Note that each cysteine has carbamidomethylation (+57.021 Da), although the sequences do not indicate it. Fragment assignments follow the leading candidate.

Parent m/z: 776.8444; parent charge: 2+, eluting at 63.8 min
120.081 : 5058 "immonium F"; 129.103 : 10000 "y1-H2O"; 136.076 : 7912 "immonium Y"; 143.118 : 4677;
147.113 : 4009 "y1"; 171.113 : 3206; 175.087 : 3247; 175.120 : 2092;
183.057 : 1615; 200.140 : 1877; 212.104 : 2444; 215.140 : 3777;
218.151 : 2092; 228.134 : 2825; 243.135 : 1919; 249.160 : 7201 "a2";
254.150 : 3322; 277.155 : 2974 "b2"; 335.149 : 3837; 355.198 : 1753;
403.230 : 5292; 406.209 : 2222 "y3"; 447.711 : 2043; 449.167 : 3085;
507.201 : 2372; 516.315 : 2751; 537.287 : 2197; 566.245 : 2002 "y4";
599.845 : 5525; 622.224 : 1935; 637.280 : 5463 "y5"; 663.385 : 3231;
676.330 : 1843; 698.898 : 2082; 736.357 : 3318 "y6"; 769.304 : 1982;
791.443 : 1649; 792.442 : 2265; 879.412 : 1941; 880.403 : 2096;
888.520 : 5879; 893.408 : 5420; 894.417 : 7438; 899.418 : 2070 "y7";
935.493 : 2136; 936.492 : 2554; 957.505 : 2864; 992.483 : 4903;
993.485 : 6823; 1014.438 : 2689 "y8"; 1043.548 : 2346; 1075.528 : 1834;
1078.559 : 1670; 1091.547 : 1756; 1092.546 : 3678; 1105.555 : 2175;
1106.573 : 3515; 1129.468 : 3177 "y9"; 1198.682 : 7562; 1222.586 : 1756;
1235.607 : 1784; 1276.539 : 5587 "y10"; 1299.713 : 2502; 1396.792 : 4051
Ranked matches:
- IYFDDYVACCVK	0.99
Modified residues: only the fixed ones
Elemental formula: C70H101N15O21S2
Calculated monoisotopic mass: 1551.6738 Da
Matched intensity: 29%
Backbone bonds with an ion: 9 of 11
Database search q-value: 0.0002
Order taken from the database: I1-Y2, C10-V11

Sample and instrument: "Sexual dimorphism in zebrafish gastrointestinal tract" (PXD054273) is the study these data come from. Species: Danio rerio. Label-free proteomics of the zebrafish gastrointestinal tract to identify proteins underlying sexual dimorphism in digestion, absorption and drug metabolism. Recorded for this sample: material: gastrointestinal tract. Proteolysis: trypsin. These are HCD spectra acquired on Q Exactive HF.